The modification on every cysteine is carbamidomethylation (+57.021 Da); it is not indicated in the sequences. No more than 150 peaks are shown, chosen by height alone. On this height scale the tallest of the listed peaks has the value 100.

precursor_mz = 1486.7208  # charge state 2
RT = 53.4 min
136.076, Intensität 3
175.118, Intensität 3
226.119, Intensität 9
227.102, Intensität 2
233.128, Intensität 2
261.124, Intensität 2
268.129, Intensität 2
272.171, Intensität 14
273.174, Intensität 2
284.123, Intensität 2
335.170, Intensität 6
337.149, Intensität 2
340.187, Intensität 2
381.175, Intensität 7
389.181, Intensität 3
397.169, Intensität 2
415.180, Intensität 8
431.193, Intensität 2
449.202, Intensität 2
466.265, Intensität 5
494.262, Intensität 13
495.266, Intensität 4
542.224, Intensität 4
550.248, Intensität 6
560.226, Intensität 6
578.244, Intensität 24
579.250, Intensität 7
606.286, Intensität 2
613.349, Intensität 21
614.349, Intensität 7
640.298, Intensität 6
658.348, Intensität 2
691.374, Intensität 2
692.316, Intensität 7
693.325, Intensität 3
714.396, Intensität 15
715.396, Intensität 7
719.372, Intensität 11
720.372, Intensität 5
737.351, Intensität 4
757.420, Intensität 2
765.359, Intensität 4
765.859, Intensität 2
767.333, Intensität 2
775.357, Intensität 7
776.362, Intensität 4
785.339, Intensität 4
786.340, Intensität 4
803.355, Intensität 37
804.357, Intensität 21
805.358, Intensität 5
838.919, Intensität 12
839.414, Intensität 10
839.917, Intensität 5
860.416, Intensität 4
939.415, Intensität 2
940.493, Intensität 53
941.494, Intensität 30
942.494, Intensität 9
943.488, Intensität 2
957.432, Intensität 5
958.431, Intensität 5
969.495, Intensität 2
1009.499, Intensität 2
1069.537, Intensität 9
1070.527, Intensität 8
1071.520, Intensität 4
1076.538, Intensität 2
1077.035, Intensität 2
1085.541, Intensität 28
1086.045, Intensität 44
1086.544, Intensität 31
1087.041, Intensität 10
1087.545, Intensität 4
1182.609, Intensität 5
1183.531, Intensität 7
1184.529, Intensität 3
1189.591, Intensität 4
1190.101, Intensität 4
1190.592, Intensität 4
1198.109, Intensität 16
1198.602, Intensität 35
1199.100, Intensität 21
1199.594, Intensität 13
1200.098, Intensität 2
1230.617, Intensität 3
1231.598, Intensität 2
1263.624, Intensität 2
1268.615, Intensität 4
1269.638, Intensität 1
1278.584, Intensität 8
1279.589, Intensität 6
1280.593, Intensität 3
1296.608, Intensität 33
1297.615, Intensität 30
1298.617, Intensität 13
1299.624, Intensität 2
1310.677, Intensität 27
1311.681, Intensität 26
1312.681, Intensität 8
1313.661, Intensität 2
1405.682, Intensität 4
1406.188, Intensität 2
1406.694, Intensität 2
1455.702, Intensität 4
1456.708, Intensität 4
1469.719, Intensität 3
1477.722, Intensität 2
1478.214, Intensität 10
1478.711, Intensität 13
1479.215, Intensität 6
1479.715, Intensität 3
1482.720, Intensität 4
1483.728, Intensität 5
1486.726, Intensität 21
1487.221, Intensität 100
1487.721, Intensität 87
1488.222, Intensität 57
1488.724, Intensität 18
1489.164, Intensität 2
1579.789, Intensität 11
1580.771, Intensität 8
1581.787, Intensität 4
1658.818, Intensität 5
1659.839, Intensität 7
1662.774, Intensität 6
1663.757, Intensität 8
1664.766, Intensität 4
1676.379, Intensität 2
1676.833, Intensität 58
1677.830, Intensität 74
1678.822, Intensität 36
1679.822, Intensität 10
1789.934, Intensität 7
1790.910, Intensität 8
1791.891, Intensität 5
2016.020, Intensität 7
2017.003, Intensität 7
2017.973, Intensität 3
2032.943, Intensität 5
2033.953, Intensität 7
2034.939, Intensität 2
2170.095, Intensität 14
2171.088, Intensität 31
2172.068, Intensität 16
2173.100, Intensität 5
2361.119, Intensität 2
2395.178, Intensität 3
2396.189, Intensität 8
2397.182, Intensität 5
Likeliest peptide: YPSTEPQPGPELPPGDGALEPETPMLPR
Conf.: almost certain, 99%
Mods: none | Error: -0.1 ppm | Intensity explained: 71% | Organism: Homo sapiens | Order taken from the database: Y1-P2, S3-T4, P6-Q7, P8-G9, P10-E11, G15-D16, G17-A18, P21-E22, P24-L26
Fragment assignments:
- 175.118: y1
- 272.171: y2
- 613.349: y5
- 714.396: y6
- 940.493: y8
- 1069.537: y9
- 1182.609: y10
- 1310.677: y12
- 1482.720: y14
- 1579.789: y15
- 1676.833: y16
- 838.919: y16 2+
- 1789.934: y17
- 2016.020: y19
- 2170.095: y21
- 1085.541: y21 2+
- 2395.178: y23
- 1198.109: y23 2+
- 261.124: b2
- 449.202: b4
- 578.244: b5
- 803.355: b7
- 957.432: b9
- 1183.531: b11
- 1296.608: b12
- 1662.774: b16
- 2032.943: b20
- 1658.818: y16-H2O
- 1076.538: y21-H2O 2+
- 1189.591: y23-NH3 2+
- 431.193: b4-H2O
- 560.226: b5-H2O
- 785.339: b7-H2O
- 786.340: b7-NH3
- 939.415: b9-H2O
- 1278.584: b12-H2O
- 233.128: a2
- 550.248: a5
- 775.357: a7
- 1268.615: a12
- 1477.722: parent-H2O 2+
- 1478.214: parent-NH3 2+
- 1486.726: parent 2+
- 226.119: int PQ
- 227.102: int EP
- 284.123: int GPE
- 340.187: int PEL
- 381.175: int PGPE
- 415.180: int PSTE
- 494.262: int PGPEL
- 606.286: int PQPGPE
- 640.298: int PSTEPQ
- 136.076: immonium Y
- 273.174: y2 iso1
- 495.266: int PGPEL iso1
- 579.250: b5 iso1
- 614.349: y5 iso1
- 715.396: y6 iso1
- 776.362: a7 iso1
- 804.357: b7 iso1
- 805.358: b7 iso2
- 839.414: y16 2+ iso1
- 839.917: y16 2+ iso2
- 941.494: y8 iso1
- 942.494: y8 iso2
- 958.431: b9 iso1
- 1077.035: y21-H2O 2+ iso1
- 1086.045: y21 2+ iso1
- 1086.544: y21 2+ iso2
- 1087.041: y21 2+ iso3
- 1184.529: b11 iso1
- 1190.101: y23-NH3 2+ iso1
- 1198.602: y23 2+ iso1
- 1199.100: y23 2+ iso2
- 1199.594: y23 2+ iso3
- 1279.589: b12-H2O iso1
- 1280.593: b12-H2O iso2
- 1297.615: b12 iso1
- 1298.617: b12 iso2
- 1299.624: b12 iso3
- 1311.681: y12 iso1
- 1312.681: y12 iso2
- 1478.711: parent-NH3 2+ iso1
- 1479.215: parent-NH3 2+ iso2
- 1479.715: parent-NH3 2+ iso3
- 1483.728: y14 iso1
- 1677.830: y16 iso1
- 1678.822: y16 iso2
- 1679.822: y16 iso3
- 2033.953: b20 iso1
- 2171.088: y21 iso1
- 2396.189: y23 iso1
- 2397.182: y23 iso2

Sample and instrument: The specimen is from Homo sapiens. Fragmentation type: HCD.